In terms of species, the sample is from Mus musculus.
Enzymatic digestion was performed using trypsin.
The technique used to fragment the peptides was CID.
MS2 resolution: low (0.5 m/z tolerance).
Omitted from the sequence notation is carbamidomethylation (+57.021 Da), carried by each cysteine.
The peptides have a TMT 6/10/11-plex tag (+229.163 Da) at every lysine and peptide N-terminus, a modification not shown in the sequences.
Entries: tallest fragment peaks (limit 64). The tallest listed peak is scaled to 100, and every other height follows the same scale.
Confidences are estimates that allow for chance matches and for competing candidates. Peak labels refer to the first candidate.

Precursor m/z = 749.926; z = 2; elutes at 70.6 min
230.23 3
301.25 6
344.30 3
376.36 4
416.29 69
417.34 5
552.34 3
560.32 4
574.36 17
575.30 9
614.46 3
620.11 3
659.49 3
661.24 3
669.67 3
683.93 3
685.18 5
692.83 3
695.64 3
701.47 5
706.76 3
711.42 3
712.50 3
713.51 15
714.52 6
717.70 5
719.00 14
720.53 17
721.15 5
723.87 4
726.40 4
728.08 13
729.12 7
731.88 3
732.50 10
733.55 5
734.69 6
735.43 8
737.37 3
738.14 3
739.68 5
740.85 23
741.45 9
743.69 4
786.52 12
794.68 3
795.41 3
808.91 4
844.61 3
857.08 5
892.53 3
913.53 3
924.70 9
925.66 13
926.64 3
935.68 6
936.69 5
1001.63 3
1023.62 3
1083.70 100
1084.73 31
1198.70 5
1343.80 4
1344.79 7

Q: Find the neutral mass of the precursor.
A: Computed: 1497.837 Da. Method: (m/z − 1.00728) × 2.

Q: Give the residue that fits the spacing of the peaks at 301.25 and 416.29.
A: The observed gap, 115.04, agrees with the residue mass of aspartate (D), 115.03.

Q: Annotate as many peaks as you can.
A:
ion	m/z
y7	786.52
y10	1083.70
y11	1198.70
b1	301.25
b2	416.29
b4	614.46
b5	713.51
b7	924.70
b8	1023.62
precursor-H2O^2	740.85
b2 isotope	417.34
b5 isotope	714.52
y10 isotope	1084.73

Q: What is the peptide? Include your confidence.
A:
- ADPTVPNVTVTR: secure, 98%